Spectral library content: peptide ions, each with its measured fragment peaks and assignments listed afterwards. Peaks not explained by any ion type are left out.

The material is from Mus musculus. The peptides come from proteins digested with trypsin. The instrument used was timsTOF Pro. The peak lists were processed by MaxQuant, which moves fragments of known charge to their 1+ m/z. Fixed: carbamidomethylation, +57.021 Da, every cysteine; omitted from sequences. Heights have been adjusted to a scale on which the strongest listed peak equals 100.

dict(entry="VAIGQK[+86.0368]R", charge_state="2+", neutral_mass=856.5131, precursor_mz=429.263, peaks={
    284.1956: (3, "b3"),
    379.7290: (2, "y6++"),
    469.2775: (1, "b5"),
    517.3079: (6, "y3"),
    557.3023: (2, "y4-NH3"),
    574.3299: (81, "y4"),
    670.3851: (2, "y5-NH3"),
    687.4131: (100, "y5"),
    758.4504: (40, "y6"),
    857.5183: (30, "precursor")
})
Chance of being right: 0.90